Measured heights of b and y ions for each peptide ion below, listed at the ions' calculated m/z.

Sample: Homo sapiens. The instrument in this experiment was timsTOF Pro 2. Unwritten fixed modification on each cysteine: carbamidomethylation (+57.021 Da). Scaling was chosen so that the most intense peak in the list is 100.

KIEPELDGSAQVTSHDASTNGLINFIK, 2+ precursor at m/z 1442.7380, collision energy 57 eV
[521.308,71%] [y4]
[634.392,100%] [y5]
[710.408,73%] [b6]
[825.435,90%] [b7]
[1168.584,65%] [b11]
[1177.658,68%] [y11]
[1429.743,57%] [y13]
[1455.733,60%] [b14]

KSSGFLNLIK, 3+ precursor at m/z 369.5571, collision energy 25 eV
[260.197,68%] [y2]
[360.188,90%] [b4]
[373.281,100%] [y3]
[487.324,90%] [y4]
[507.256,67%] [b5]
[600.408,72%] [y5]
[620.340,57%] [b6]
[734.383,39%] [b7]
[847.467,9%] [b8]

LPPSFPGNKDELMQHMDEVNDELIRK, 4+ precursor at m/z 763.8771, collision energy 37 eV
[303.214,100%] [y2]
[416.298,30%] [y3]
[529.382,74%] [y4]
[542.297,53%] [b5]
[558.306,100%] [y9++]
[591.793,68%] [b11++]
[639.350,42%] [b6]
[658.425,65%] [y5]
[749.870,86%] [y12++]
[773.452,54%] [y6]
[887.495,45%] [y7]
[935.961,58%] [y15++]
[986.563,36%] [y8]
[1057.996,52%] [y17++]
[1115.605,47%] [y9]
[1182.579,56%] [b11]
[1230.632,56%] [y10]
[1256.102,86%] [y21++]
[1262.560,65%] [b22++]
[1361.673,50%] [y11]

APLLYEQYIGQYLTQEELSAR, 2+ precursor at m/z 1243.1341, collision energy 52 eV
[333.188,10%] [y3]
[395.265,51%] [b4]
[446.272,91%] [y4]
[558.329,73%] [b5]
[575.315,75%] [y5]
[687.371,77%] [b6]
[704.357,33%] [y6]
[815.430,97%] [b7]
[832.416,93%] [y7]
[933.464,81%] [y8]
[978.493,69%] [b8]
[1046.548,49%] [y9]
[1091.577,100%] [b9]
[1209.611,86%] [y10]
[1276.657,44%] [b11]
[1394.691,11%] [y12]
[1507.775,73%] [y13]

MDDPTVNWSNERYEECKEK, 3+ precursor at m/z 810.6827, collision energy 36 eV
[362.102,50%] [b3]
[459.154,11%] [b4]
[560.202,52%] [b5]
[571.269,30%] [y8++]
[659.271,5%] [b6]
[692.812,57%] [y10++]
[693.324,14%] [y5]
[736.328,68%] [y11++]
[773.313,34%] [b7]
[829.367,29%] [y12++]
[886.389,100%] [y13++]
[935.923,31%] [y14++]
[959.393,32%] [b8]
[985.430,31%] [y7]
[986.447,61%] [y15++]
[1034.973,42%] [y16++]
[1046.425,54%] [b9]
[1092.487,42%] [y17++]
[1150.000,41%] [y18++]

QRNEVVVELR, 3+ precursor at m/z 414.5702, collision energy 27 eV
[288.203,36%] [y2]
[399.210,28%] [b3]
[417.246,28%] [y3]
[516.314,82%] [y4]
[528.253,100%] [b4]
[557.322,23%] [y9++]
[615.382,64%] [y5]
[627.321,56%] [b5]
[714.451,33%] [y6]
[726.389,27%] [b6]
[957.536,10%] [y8]

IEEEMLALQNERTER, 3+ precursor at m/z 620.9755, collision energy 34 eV
[243.134,34%] [b2]
[405.209,42%] [y3]
[523.273,65%] [y8++]
[690.353,34%] [y5]
[728.859,34%] [b12++]
[745.344,30%] [b6]
[745.375,34%] [y12++]
[779.383,35%] [b13++]
[804.396,29%] [y6]
[874.418,100%] [y14++]
[929.465,61%] [b8]
[1045.538,33%] [y8]